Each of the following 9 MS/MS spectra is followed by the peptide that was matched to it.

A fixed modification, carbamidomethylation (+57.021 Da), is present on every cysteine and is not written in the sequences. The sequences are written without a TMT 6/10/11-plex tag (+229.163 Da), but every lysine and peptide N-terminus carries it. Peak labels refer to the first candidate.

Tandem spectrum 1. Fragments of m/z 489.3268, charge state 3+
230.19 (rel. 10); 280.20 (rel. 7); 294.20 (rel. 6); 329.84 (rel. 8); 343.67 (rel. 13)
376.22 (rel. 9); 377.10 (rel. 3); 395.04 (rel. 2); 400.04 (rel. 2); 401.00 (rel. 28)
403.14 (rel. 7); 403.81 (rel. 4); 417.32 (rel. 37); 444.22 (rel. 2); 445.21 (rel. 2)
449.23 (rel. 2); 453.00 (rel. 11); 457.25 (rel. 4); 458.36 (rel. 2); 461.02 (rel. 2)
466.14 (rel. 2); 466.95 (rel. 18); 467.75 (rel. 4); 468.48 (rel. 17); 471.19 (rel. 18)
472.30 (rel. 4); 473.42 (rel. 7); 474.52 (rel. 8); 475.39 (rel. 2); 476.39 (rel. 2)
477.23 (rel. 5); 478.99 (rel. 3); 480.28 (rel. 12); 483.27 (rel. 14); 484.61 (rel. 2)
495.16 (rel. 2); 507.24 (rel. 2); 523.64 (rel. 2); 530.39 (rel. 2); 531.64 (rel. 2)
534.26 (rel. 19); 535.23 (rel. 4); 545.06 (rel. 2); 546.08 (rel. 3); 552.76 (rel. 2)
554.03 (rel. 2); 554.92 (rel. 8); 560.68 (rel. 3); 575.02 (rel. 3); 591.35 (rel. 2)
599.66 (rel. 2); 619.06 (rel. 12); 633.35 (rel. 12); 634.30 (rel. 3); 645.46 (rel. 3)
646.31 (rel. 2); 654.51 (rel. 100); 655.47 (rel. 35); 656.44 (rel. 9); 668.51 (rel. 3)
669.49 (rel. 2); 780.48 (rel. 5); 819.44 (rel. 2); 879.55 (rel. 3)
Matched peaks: 376.22 [y1 +K] | 477.23 [y2 +T] | 534.26 [y3 +G] | 633.35 [y4 +V] | 780.48 [y5 +F] | 879.55 [y6 +V] | 343.67 [b2 2+ +KV] | 417.32 [b3 2+ +F] | 466.95 [b4 2+ +V] | 668.51 [b2-H2O] | 483.27 [prec-H2O 3+] | 377.10 [y1 13C] | 535.23 [y3 13C] | 634.30 [y4 13C]
Candidates:
1. KVFVGTK (confidence 99%)
Error: -3.5 ppm; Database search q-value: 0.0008

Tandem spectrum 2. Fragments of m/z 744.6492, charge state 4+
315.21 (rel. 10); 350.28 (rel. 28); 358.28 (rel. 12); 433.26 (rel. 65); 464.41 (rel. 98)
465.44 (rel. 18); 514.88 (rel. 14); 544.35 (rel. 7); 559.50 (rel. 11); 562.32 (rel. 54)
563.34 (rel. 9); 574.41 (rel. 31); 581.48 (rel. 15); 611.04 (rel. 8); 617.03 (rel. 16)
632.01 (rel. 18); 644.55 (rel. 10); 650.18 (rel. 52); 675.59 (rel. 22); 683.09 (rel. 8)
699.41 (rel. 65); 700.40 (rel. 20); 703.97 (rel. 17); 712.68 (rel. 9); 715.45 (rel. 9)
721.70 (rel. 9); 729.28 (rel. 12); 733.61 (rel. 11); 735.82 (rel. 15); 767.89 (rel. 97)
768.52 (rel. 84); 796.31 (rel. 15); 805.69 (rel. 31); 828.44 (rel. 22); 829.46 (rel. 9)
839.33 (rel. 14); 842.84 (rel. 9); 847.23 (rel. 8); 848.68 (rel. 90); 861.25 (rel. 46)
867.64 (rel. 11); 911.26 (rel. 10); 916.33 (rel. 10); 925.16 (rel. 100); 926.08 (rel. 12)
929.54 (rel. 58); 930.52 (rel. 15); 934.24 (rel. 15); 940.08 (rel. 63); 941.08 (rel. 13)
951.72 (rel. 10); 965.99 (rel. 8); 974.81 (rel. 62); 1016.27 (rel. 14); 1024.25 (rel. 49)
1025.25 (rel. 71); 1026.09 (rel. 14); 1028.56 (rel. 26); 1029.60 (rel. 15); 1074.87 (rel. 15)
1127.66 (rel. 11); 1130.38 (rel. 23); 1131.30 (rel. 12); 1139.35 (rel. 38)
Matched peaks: 433.26 [y2 +GK] | 562.32 [y3 +E] | 699.41 [y4 +H] | 350.28 [y4 2+] | 828.44 [y5 +E] | 929.54 [y6 +T] | 1028.56 [y7 +V] | 514.88 [y7 2+] | 1127.66 [y8 +V] | 951.72 [y15 2+] | 1025.25 [y16 2+ +F] | 715.45 [b2 +KQ] | 464.41 [b4 2+ +PD] | 581.48 [b6 2+ +FS] | 632.01 [b7 2+ +T] | 675.59 [b8 2+ +S] | 703.97 [b9 2+ +G] | 767.89 [b10 2+ +Q] | 861.25 [b11 2+ +W] | 925.16 [b12 2+ +Q] | 974.81 [b13 2+ +V] | 1024.25 [b14 2+ +V] | 1074.87 [b15 2+ +T] | 1139.35 [b16 2+ +E] | 805.69 [b17 3+ +H] | 544.35 [y3-H2O] | 559.50 [a1] | 358.28 [y1-H2O or b2 2+] | 848.68 [b18 3+ or y13-H2O 2+] | 563.34 [y3 13C] | 700.40 [y4 13C] | 829.46 [y5 13C] | 930.52 [y6 13C] | 1029.60 [y7 13C]
Candidates:
1. KQPDFSTSGQWQVVTEHEGK (confidence 99%)
Error: -2.7 ppm; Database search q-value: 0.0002

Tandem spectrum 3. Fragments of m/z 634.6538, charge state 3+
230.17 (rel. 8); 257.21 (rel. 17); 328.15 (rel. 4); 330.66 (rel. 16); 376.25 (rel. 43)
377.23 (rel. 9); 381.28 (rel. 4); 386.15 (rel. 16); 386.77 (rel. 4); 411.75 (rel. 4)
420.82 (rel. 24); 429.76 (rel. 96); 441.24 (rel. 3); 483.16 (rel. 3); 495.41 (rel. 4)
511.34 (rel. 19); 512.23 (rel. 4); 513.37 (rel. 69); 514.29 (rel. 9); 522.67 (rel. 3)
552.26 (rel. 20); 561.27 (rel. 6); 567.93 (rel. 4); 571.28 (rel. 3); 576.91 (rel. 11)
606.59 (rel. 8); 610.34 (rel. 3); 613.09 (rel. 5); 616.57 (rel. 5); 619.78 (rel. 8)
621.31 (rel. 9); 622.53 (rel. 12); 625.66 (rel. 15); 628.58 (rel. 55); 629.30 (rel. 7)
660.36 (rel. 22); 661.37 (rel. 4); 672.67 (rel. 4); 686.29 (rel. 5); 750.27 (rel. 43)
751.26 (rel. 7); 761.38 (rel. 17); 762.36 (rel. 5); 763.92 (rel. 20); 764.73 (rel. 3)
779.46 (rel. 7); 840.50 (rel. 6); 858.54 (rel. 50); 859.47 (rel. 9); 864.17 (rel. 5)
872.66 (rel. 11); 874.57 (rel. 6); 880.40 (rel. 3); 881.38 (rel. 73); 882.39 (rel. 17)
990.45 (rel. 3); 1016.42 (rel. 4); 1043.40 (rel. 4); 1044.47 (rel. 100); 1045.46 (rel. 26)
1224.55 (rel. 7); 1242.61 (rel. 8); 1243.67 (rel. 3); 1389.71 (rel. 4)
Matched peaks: 376.25 [y1 +K] | 513.37 [y2 +H] | 257.21 [y2 2+] | 660.36 [y3 +F] | 330.66 [y3 2+] | 761.38 [y4 +T] | 381.28 [y4 2+] | 858.54 [y5 +P] | 429.76 [y5 2+] | 511.34 [y6 2+ +Y] | 576.91 [y7 2+ +M] | 779.46 [y10 2+ +FEE] | 621.31 [b3 +DFE] | 750.27 [b4 +E] | 881.38 [b5 +M] | 441.24 [b5 2+] | 1044.47 [b6 +Y] | 522.67 [b6 2+] | 571.28 [b7 2+ +P] | 1242.61 [b8 +T] | 1389.71 [b9 +F] | 763.92 [b10 2+ +H] | 495.41 [y2-H2O] | 840.50 [y5-H2O] | 420.82 [y5-H2O 2+] | 567.93 [y7-H2O 2+] | 1224.55 [b8-H2O] | 686.29 [b9-H2O 2+] | 628.58 [prec-H2O 3+] | 377.23 [y1 13C] | 514.29 [y2 13C] | 661.37 [y3 13C] | 751.26 [b4 13C] | 762.36 [y4 13C] | 859.47 [y5 13C] | 882.39 [b5 13C] | 1045.46 [b6 13C] | 1243.67 [b8 13C]
Candidates:
1. DFEEMYPTFHK (confidence 99%)
Error: -2.1 ppm; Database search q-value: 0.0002

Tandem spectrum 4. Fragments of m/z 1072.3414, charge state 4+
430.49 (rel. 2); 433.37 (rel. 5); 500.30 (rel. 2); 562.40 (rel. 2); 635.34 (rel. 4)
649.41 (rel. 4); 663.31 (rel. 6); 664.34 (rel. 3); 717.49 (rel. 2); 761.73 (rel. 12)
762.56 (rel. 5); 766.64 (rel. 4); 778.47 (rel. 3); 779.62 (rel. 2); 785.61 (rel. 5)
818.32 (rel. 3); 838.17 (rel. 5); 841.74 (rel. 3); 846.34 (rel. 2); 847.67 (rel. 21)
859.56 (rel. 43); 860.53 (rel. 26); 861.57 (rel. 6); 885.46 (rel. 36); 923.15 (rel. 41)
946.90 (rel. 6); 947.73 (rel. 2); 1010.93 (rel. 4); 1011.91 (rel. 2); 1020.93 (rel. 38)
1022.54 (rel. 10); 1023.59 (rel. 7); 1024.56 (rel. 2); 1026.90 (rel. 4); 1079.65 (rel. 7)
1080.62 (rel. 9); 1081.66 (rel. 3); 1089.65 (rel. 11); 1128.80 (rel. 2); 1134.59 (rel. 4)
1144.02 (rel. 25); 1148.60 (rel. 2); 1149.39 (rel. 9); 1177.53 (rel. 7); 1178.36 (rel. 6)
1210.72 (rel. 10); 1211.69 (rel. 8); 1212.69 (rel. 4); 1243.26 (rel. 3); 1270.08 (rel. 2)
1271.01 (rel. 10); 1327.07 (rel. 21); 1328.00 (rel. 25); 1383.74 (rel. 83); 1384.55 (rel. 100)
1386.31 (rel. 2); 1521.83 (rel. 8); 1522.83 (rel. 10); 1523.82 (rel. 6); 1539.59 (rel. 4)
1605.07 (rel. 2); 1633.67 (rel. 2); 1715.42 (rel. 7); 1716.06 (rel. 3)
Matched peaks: 433.37 [y2 +GK] | 562.40 [y3 +E] | 649.41 [y4 +S] | 859.56 [y6 +PL] | 430.49 [y6 2+] | 1022.54 [y7 +Y] | 1079.65 [y8 +G] | 1210.72 [y9 +M] | 1521.83 [y12 +PTL] | 761.73 [y12 2+] | 778.47 [b5] | 1148.60 [b16 2+] | 1327.07 [b19 2+ +GWI] | 1383.74 [b20 2+ +I] | 779.62 [b5 13C] | 860.53 [y6 13C] | 1023.59 [y7 13C] | 1211.69 [y9 13C]
Candidates:
1. SFNTVPYIVGINKQEFGWIIPTLMGYPLSEGK (confidence 99%)
Error: -2.4 ppm; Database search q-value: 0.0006

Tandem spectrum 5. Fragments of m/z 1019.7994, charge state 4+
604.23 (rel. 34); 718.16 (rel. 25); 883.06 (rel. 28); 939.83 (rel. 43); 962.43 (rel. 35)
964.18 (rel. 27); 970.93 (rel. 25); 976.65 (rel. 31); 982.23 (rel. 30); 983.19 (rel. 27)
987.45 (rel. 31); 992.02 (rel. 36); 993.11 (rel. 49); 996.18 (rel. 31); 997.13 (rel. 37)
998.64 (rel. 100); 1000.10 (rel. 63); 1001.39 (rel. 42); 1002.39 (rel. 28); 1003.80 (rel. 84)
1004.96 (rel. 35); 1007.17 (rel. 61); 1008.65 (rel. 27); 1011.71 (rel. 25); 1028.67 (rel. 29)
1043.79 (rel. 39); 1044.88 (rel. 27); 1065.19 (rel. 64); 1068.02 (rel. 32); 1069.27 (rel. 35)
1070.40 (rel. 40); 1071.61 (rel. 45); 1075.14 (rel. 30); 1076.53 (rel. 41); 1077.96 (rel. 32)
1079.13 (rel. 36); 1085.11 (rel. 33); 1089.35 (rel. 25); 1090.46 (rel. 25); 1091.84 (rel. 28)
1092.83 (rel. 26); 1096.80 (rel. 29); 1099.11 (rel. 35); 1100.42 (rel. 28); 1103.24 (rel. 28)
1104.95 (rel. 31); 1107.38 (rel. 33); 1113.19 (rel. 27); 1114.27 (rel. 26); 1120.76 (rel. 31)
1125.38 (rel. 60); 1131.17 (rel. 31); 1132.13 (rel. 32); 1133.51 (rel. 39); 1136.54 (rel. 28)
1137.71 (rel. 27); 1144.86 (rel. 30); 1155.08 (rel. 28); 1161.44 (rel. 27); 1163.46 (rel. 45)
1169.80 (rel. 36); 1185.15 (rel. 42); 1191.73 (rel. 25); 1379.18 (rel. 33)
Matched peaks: 1028.67 [y10] | 1125.38 [y11 +P] | 1000.10 [y19 2+] | 1043.79 [y20 2+ +S] | 1100.42 [y21 2+ +I] | 1185.15 [y23 2+ +GL] | 1379.18 [y27 2+] | 1136.54 [b6] | 718.16 [b10 2+] | 883.06 [b13 2+ +LCG] | 939.83 [b14 2+ +L] | 996.18 [b15 2+ +I] | 1079.13 [b27 3+]
Candidates:
1. KAYITTALGGLCGLISSAYSITHNPADSPLEAVAR (confidence 90%)
Error: -3.3 ppm; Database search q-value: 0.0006

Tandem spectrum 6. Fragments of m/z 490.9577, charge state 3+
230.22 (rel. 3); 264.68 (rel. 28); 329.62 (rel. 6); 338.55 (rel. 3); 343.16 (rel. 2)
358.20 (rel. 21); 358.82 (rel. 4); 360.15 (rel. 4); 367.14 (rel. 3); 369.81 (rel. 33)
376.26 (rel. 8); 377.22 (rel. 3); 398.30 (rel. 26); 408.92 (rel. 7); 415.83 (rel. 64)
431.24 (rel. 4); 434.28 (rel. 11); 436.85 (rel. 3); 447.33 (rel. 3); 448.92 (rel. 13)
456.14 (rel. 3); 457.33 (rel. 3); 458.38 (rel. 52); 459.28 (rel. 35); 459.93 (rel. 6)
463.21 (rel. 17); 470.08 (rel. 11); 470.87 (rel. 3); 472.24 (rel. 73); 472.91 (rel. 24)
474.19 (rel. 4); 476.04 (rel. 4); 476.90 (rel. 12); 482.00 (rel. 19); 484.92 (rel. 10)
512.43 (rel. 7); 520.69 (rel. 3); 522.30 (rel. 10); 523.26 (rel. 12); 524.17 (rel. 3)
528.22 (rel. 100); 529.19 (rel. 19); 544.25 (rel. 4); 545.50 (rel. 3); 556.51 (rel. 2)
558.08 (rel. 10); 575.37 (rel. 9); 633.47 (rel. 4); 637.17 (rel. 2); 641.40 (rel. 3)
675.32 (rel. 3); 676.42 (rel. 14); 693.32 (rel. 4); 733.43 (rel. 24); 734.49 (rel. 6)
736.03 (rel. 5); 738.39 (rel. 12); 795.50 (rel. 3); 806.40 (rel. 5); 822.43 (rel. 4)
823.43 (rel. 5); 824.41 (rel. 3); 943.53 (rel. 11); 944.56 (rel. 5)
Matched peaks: 360.15 [y3 +QGR] | 431.24 [y4 +A] | 528.22 [y5 +P] | 264.68 [y5 2+] | 641.40 [y6 +L] | 738.39 [y7 +P] | 369.81 [y7 2+] | 795.50 [y8 +G] | 398.30 [y8 2+] | 448.92 [y9 2+ +T] | 575.37 [b3 +VFV] | 676.42 [b4 +T] | 733.43 [b5 +G] | 415.83 [b6 2+ +P] | 943.53 [b7 +L] | 472.24 [b7 2+] | 343.16 [y3-NH3] | 463.21 [b7-H2O 2+] | 484.92 [prec-H2O 3+] | 529.19 [y5 13C] | 734.49 [b5 13C] | 944.56 [b7 13C]
Candidates:
1. VFVTGPLPAQGR (confidence 99%)
Error: -3.0 ppm; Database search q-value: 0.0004

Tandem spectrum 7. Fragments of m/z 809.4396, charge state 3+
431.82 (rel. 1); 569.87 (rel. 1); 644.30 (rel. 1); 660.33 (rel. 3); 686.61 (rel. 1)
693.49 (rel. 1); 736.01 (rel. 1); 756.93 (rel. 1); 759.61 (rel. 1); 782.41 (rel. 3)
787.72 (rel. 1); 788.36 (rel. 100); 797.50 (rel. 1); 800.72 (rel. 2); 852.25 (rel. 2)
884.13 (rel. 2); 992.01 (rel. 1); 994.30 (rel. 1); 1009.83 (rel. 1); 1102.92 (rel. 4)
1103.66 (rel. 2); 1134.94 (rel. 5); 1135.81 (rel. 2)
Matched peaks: 884.13 [y10 2+] | 660.33 [b4]
Candidates:
1. DVTDCLLIEM(+15.99)EKEK (confidence 90%)
Error: -3.4 ppm; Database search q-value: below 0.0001

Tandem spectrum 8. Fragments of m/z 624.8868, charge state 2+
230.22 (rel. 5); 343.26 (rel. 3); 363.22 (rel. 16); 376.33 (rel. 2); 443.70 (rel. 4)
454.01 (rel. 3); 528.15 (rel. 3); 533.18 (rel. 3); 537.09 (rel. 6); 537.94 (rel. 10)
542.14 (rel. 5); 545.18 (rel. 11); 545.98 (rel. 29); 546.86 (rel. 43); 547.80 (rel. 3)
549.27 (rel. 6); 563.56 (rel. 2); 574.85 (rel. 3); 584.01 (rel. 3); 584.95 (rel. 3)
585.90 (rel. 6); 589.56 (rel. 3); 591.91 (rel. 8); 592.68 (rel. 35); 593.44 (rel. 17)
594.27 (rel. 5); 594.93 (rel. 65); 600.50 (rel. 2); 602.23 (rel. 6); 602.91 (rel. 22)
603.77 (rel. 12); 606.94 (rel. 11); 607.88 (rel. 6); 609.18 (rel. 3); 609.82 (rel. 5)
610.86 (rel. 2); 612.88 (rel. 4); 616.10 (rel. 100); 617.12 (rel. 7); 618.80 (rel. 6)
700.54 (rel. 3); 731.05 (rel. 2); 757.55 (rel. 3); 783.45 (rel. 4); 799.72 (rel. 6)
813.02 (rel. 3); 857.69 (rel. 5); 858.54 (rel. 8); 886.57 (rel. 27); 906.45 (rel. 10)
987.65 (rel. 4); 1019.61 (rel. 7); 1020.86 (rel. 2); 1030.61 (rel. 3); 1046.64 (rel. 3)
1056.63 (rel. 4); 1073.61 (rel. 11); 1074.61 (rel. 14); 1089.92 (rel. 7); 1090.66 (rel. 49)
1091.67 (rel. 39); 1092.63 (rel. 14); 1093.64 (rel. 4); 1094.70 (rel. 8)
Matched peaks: 363.22 [y3 +TSR] | 549.27 [y5 +GE] | 906.45 [y6 +K] | 343.26 [b1 +L] | 700.54 [b2 +K] | 757.55 [b3 +G] | 886.57 [b4 +E] | 987.65 [b5 +T] | 1074.61 [b6 +S] | 537.94 [b6 2+] | 1056.63 [b6-H2O] | 616.10 [prec-H2O 2+]
Candidates:
1. LKGETSR (confidence 95%)
Error: -1.0 ppm; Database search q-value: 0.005

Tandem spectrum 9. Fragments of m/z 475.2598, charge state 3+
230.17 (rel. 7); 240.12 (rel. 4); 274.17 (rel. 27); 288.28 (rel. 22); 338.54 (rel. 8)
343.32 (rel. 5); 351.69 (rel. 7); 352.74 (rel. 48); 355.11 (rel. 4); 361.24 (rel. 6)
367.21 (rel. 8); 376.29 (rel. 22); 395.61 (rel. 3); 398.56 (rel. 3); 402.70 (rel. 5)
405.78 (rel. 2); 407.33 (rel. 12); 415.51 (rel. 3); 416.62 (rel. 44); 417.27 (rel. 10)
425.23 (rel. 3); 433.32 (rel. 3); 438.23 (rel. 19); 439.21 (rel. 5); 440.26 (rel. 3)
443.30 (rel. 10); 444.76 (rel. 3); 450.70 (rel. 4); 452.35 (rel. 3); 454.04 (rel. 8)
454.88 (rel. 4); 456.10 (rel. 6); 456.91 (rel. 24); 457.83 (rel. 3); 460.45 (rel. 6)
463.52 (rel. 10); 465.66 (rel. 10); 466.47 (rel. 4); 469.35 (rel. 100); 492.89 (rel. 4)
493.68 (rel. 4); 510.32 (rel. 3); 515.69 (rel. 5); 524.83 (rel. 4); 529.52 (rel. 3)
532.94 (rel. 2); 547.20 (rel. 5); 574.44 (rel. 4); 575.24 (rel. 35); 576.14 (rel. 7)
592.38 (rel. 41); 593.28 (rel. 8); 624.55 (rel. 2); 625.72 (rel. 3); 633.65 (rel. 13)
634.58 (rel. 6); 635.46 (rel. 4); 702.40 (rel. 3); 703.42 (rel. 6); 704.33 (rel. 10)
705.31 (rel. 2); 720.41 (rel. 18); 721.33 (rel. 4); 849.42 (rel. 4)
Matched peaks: 376.29 [y1 +K] | 592.38 [y3 +DT] | 720.41 [y4 +Q] | 849.42 [y5 +E] | 425.23 [y5 2+] | 367.21 [b1 +H] | 438.23 [b2 +A] | 575.24 [b3 +H] | 288.28 [b3 2+] | 704.33 [b4 +E] | 352.74 [b4 2+] | 416.62 [b5 2+ +Q] | 524.83 [b7 2+ +DT] | 465.66 [b6-NH3 2+ or b6-H2O 2+] | 469.35 [prec-H2O 3+] | 439.21 [b2 13C] | 576.14 [b3 13C] | 593.28 [y3 13C] | 705.31 [b4 13C] | 721.33 [y4 13C]
Candidates:
1. HAHEQDTK (confidence 99%)
Error: -3.2 ppm; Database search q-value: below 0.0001

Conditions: This one is from Rattus norvegicus. Conditions of this sample: strain: Han Wistar (RjHan:WI); time: 12 weeks on diet; diet: CDAA and CSAA animals mixed in one TMT plex. Digestion protease: trypsin. The instrument in this experiment was Orbitrap Fusion Lumos; ions were fragmented by CID. Low-resolution MS/MS; allow 0.5 m/z on fragment masses.